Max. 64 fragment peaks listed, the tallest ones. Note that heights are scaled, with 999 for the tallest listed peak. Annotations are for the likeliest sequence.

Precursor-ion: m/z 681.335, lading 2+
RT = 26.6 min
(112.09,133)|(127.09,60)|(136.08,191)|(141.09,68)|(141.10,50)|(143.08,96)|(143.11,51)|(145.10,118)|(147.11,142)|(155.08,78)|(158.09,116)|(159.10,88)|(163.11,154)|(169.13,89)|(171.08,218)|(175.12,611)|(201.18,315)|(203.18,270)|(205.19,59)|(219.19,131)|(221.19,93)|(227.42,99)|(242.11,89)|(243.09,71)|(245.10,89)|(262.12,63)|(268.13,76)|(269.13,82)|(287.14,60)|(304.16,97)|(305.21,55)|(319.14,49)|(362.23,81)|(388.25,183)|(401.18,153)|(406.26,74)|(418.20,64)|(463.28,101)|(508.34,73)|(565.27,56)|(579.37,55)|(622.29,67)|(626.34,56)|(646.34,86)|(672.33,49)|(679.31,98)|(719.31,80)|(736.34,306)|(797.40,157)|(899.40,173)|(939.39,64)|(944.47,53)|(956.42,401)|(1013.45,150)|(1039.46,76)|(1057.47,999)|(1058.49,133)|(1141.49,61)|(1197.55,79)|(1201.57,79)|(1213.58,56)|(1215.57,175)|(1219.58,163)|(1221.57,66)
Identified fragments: 112.09: imm R-NH3; 136.08: imm Y; 158.09: y1-NH3; 175.12: y1; 262.12: int. GGF; 287.14: y2-NH3; 304.16: y2; 305.21: cleaved tag; 319.14: int. GFN; 401.18: y3-NH3; 406.26: b1; 418.20: y3; 463.28: b2; 565.27: y4; 622.29: y5; 626.34: b3; 672.33: prec-H2O(2+); 679.31: y6; 719.31: y7-NH3; 736.34: y7; 797.40: b6; 899.40: y8; 939.39: y9-NH3; 944.47: b7; 956.42: y9
Peptide matches:
1. [iTRAQ8plex]-TGYGGGFNER, firm, 99%
Modified residues: an iTRAQ 8-plex tag on the N-terminus | Formula: C52[13C]7H88N17[15N]O19 | Matched intensity: 39% | Bond coverage: 9 of 9 | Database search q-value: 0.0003 | Neutral mass: 1360.655 Da

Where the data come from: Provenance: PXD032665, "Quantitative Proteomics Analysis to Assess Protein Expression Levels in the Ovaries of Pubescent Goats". Material from Capra hircus was analysed. Sample conditions: strain: Anhui white goat; material: ovary; itraq mix: prepubertal and pubertal ovaries. Digestion was done with trypsin. The data come from Q Exactive HF.